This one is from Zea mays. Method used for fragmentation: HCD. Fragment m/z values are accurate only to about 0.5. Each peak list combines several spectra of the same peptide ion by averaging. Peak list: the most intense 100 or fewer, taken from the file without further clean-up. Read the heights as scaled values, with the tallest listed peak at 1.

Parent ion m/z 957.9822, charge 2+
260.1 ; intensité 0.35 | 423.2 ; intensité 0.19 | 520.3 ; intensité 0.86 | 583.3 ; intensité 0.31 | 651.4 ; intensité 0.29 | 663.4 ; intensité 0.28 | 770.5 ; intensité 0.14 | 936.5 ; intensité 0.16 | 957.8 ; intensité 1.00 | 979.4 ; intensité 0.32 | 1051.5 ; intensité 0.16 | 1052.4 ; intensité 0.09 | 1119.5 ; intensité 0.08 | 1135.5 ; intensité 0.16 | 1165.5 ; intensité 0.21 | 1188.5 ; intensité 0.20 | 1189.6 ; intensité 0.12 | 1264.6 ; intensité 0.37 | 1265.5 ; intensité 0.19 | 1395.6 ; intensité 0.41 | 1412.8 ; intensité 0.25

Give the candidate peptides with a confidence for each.
LYVVDHHDWVMPYLK, probability 99%

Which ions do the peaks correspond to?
[(520.3, "y4"), (1395.6, "b11"), (1264.6, "b10"), (260.1, "y2"), (979.4, "b8"), (583.3, "b9(2+)"), (651.4, "y5"), (663.4, "y10(2+)"), (1165.5, "b9"), (1188.5, "y9"), (423.2, "y3"), (1265.5, "b10+i"), (1051.5, "y8"), (936.5, "y7"), (770.5, "y12(2+)"), (1189.6, "y9+i"), (1052.4, "y8+i")]

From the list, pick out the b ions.
b8, b9, b10 and b11.